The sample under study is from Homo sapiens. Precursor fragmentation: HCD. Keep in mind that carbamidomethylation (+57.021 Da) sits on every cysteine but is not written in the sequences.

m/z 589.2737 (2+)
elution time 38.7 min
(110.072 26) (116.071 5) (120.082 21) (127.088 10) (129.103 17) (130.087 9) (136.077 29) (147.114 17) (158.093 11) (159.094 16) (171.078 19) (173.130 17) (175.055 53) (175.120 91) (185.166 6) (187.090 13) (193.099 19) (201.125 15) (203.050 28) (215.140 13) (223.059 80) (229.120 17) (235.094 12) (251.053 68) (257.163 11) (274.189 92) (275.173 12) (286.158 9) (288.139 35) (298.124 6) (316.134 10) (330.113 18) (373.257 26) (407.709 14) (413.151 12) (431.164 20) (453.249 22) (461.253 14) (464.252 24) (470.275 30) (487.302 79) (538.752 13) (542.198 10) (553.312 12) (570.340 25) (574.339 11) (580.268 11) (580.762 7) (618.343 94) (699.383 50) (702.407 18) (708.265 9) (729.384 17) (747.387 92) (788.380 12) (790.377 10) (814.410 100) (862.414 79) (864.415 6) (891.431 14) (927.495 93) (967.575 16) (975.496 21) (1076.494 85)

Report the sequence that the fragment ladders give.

The precursor ion (m/z 589.2737, charge 2+) has a neutral mass of 1176.533 Da.

y series (read from the C-terminus; start 19.018, water plus a proton):
y1 175.120: +156.102 = R
y2 274.189: +99.069 = V
y3 373.257: +99.068 = V
y4 487.302: +114.045 = N
y5 618.343: +131.041 = M
y6 747.387: +129.044 = E
y7 862.414: +115.027 = D
y8 975.496: +113.082 = L/I
MH+ - last y ion: 202.04 = a gap (could be D + S, in either order)

b ladder (N-terminus first), start = proton (1.007):
b(n) 203.050: +202.043 = a gap (could be D + S, in either order)
b(n) 316.134: +113.084 = L/I
b(n) 431.164: +115.030 = D

Together the steps give [gap 202.043]LDEMNVVR, with each open stretch written as its mass. Leu and Ile weigh the same, so both are written L.

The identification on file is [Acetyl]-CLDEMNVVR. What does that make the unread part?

202.043 Da is [Acetyl]-C[Carbamidomethyl], whose residues add up to 202.041.
The peptide's calculated mass is 1176.527 Da.

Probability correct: 99%
Assigned peaks:
175.12 y1
274.19 y2
373.26 y3
487.30 y4
618.34 y5
747.39 y6
862.41 y7
975.50 y8
203.05 b1
316.13 b2
431.16 b3
158.09 y1-NH3
257.16 y2-NH3
470.28 y4-NH3
298.12 b2-H2O
413.15 b3-H2O
542.20 b4-H2O
175.06 a1
288.14 a2
580.27 precursor-H2O 2+
580.76 precursor-NH3 2+
201.13 int LD-CO
229.12 int LD